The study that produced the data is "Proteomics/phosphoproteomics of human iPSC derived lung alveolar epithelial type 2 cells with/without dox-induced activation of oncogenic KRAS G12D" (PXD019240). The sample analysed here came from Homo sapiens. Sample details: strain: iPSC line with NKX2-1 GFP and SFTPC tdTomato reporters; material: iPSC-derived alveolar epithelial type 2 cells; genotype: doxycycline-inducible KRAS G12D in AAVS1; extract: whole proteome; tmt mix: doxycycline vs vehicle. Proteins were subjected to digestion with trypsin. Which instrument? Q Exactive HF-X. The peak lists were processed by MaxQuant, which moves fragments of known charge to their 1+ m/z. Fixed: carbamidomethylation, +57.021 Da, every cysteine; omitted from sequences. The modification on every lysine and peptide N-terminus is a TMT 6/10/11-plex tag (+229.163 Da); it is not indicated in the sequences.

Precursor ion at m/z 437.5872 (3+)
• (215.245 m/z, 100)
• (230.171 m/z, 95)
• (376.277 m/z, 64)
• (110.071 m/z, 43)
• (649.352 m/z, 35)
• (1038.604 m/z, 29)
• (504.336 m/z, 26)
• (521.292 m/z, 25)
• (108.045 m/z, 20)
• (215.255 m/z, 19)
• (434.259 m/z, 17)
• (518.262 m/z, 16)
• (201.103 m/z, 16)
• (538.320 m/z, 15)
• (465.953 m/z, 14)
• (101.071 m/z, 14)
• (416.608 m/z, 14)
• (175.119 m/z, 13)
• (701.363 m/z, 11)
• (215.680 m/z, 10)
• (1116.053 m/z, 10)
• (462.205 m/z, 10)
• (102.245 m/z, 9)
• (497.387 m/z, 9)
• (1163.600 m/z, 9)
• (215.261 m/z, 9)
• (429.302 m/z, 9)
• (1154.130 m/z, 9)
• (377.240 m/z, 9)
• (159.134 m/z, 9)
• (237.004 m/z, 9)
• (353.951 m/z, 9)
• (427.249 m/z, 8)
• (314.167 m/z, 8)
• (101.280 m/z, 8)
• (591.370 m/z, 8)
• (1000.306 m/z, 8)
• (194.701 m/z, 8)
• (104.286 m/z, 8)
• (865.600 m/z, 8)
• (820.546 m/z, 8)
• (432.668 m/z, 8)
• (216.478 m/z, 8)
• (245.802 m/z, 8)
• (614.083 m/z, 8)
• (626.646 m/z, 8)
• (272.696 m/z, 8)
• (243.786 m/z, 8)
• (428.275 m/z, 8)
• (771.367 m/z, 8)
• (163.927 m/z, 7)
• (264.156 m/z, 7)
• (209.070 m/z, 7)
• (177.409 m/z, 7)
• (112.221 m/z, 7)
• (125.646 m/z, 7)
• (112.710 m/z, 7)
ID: FGSQASQK (99%)
PTMs: only the fixed ones
Formula: C52[13C]8H97N13[15N]2O17
Calculated monoisotopic mass: 1309.7396 Da
Precursor mass error: +0.1 ppm
Explained intensity: 33%
Cleavages seen: 7 of 7
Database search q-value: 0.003
Source protein: ADP-ribosylation factor GTPase-activating protein 1 (ARFGAP1, Q8N6T3)
Protein positions: 232-239
Peaks accounted for:
mz,ion
230.171,intact tag
376.277,y1
649.352,b4
504.336,y2
521.292,b3
434.259,b2
101.071,immonium Q
377.240,b1
591.370,y3